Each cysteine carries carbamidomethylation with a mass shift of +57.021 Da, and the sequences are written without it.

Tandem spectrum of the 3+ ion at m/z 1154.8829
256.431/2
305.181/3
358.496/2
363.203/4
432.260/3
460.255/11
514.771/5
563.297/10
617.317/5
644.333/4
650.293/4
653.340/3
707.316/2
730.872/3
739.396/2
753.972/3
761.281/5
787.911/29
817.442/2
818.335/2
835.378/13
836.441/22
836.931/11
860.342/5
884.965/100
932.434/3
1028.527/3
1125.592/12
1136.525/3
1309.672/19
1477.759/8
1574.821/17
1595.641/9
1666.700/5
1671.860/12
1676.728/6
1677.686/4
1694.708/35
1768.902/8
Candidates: {"KCDFVGQPGFNDDDVPPPPAPSPPPSAASAAASAK": "very likely, 90%"}
Mass error: +2.0 ppm | Bond coverage: 14 of 34 | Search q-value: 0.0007 | Neutral mass: 3461.627 Da | Specificity: one end was not made by the enzyme | Stretches of unproven order: K1-V5, G9-F10, N11-D14, P19-A20, P21-S22, P24-A32, S33-K35
Peak labels:
256.431/2 [n/a]
305.181/3 [y3]
358.496/2 [n/a]
363.203/4 [internal-PPPA]
432.260/3 [n/a]
460.255/11 [internal-PPPPA]
514.771/5 [y12^2]
563.297/10 [y13^2]
617.317/5 [n/a]
644.333/4 [n/a]
650.293/4 [b5]
653.340/3 [n/a]
707.316/2 [b6]
730.872/3 [y17-17^2]
739.396/2 [y17^2]
753.972/3 [n/a]
761.281/5 [n/a]
787.911/29 [y18^2]
817.442/2 [n/a]
818.335/2 [b7-17]
835.378/13 [b7]
836.441/22 [y19^2]
836.931/11 [n/a]
860.342/5 [n/a]
884.965/100 [y20^2]
932.434/3 [b8]
1028.527/3 [y12]
1125.592/12 [y13]
1136.525/3 [b10]
1309.672/19 [y15]
1477.759/8 [y17]
1574.821/17 [y18]
1595.641/9 [b14]
1666.700/5 [n/a]
1671.860/12 [y19]
1676.728/6 [b15-18]
1677.686/4 [b15-17]
1694.708/35 [b15]
1768.902/8 [y20]

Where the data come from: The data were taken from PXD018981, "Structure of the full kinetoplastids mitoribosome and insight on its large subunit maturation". Organisms in this study: Leishmania tarentolae and Trypanosoma cruzi cruzi. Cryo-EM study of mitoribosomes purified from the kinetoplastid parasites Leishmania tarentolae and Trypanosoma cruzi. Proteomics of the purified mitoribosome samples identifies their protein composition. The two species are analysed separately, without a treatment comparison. The proteins had been digested by trypsin. The mass spectrometer was Q Exactive.